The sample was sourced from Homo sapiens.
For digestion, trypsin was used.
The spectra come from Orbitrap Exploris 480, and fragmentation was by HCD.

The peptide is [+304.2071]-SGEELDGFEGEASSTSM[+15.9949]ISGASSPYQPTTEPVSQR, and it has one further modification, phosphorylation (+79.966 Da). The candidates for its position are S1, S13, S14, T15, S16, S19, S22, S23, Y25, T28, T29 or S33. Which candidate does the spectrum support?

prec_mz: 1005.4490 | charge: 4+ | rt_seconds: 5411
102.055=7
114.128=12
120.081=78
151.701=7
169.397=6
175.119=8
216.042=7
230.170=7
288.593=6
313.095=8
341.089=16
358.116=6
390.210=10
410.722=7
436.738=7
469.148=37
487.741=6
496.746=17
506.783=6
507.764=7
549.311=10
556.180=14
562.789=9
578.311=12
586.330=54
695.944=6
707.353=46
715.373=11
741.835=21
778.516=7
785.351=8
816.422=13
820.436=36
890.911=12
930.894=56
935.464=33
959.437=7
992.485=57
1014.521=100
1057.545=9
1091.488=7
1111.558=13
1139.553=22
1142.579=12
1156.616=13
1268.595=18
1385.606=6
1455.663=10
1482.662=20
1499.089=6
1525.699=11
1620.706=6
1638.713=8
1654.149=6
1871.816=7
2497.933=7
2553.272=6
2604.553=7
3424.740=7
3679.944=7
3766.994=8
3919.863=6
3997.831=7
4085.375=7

Modification site Y25, peptide [+304.2071]-SGEELDGFEGEASSTSM[+15.9949]ISGASSPY[+79.9663]QPTTEPVSQR. Checked against y12(2+) at 741.835, y11 at 1385.606 and y12 at 1482.662: Y25 fits, no fit for S23. Compatible with y12(2+) at 741.835, y13(2+) at 785.351 and y12 at 1482.662: Y25. Not compatible: S22. Ion evidence (y9(2+) at 507.764, y9 at 1014.521 and y10 at 1142.579) fits Y25, not T28.

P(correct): 99%
Fragment ions: 102.055 [immonium E], 120.081 [immonium F], 175.119 [y1], 216.042 [immonium Y(ph)], 313.095 [internal PY[+79.9663]-CO], 341.089 [internal PY[+79.9663]], 390.210 [y3], 469.148 [internal PY[+79.9663]Q], 507.764 [y9(2+)], 556.180 [internal SPY[+79.9663]Q], 562.789 [y10-H2O(2+)], 578.311 [b3], 586.330 [y5], 707.353 [b4], 715.373 [y6], 741.835 [y12(2+)], 785.351 [y13(2+)], 816.422 [y7], 820.436 [b5], 935.464 [b6], 992.485 [b7], 1014.521 [y9], 1111.558 [a8], 1139.553 [b8], 1142.579 [y10], 1268.595 [b9], 1385.606 [y11], 1482.662 [y12], 1525.699 [b12], 1638.713 [y14-H2O], 1871.816 [y17]